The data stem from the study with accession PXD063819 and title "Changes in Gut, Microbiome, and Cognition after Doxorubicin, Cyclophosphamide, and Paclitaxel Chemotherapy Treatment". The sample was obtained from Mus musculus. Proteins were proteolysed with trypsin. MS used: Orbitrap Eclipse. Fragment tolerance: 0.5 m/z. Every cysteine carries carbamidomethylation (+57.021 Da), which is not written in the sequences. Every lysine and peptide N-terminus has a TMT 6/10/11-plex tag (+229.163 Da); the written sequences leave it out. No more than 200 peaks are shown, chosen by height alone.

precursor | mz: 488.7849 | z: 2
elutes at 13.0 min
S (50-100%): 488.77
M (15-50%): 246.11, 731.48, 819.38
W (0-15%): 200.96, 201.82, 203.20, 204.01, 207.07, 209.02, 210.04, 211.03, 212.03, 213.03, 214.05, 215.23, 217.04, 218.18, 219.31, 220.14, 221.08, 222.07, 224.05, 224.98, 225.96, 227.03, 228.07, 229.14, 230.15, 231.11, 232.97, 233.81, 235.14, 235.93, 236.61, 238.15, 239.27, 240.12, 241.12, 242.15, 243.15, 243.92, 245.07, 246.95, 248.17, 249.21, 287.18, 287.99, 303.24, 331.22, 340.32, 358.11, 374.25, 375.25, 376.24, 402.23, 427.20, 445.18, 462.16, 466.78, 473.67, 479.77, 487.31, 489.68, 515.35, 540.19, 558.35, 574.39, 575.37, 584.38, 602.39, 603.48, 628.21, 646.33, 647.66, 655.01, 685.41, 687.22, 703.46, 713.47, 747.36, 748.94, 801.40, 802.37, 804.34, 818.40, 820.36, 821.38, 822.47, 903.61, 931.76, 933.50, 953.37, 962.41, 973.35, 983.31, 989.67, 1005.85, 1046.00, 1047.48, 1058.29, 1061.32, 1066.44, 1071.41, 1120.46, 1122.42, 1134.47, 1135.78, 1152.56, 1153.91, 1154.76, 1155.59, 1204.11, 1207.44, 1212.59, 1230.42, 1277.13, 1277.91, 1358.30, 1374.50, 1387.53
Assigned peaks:
246.11 y2 +AR
375.25 y3 +E
462.16 y4 +S
575.37 y5 +L
646.33 y6 +A
331.22 b1 +T
402.23 b2 +A
515.35 b3 +L
602.39 b4 +S
731.48 b5 +E
802.37 b6 +A
229.14 y2-17
358.11 y3-17
445.18 y4-17
558.35 y5-17
584.38 b4-18
713.47 b5-18
303.24 a1
374.25 a2
574.39 a4
703.46 a5
479.77 prec-18(2+)
603.48 b4 13C
Assignment: TALSEAR, near certain
Mods: only the fixed ones; Elemental formula: C38[13C]4H74N11[15N]O14; Intensity explained: 40%; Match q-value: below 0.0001; Protein match: Endoplasmic reticulum metallopeptidase 1 (Ermp1, Q3UVK0); Residues: 60-66; Observed mass: 975.555 Da; Residues whose order the peaks leave open: none